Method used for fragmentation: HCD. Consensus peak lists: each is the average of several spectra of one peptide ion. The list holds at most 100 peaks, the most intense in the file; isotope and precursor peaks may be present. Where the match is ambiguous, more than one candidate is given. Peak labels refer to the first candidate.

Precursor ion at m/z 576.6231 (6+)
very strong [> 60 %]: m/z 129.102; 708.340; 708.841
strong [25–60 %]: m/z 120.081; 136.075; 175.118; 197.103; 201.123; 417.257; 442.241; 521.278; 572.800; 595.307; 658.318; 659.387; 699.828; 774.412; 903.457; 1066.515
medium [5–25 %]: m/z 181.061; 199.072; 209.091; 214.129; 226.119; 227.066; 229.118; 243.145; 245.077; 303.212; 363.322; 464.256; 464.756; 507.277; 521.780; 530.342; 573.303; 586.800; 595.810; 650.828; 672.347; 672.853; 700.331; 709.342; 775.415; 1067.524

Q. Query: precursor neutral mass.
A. 3453.695 Da, calculated as (m/z − 1.00728) × 6.

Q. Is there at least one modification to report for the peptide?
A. Negative.

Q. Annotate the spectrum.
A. y1 = 175.118, y2 = 303.212, y3 = 417.257, y4 = 530.342, y5 = 659.387, y6 = 774.412, y7 = 903.457, y8 = 1066.515, b2 = 214.129, b4 = 442.241, b6 = 658.318, b8++ = 464.256, b9++ = 521.278, b10++ = 586.800, b11++ = 650.828, b12++ = 708.340, b2-NH3 = 197.103, b12-NH3++ = 699.828, internal-LD-CO = 201.123, internal-ED-H2O = 227.066, internal-LD = 229.118, internal-KN = 243.145, internal-ED = 245.077, immonium F = 120.081, immonium Y = 136.075, b8++ isotope = 464.756, b9++ isotope = 521.780, b12-NH3++ isotope = 700.331, b12++ isotope = 708.841, b12++ 2nd isotope = 709.342, y6 isotope = 775.415, y8 isotope = 1067.524

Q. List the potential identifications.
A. GRLDSELRNMQDLVEDFKNKYEDEINKR
Certainty: near certain
Other contenders: n/a

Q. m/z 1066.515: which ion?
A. The identity of the m/z 1066.515 peak is y8: the last 8 residues (YEDEINKR), charge 1+.

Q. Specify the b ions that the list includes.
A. b2, b4, b6, b8, b9, b10, b11 and b12.

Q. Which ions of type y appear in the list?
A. y1, y2, y3, y4, y5, y6, y7 and y8.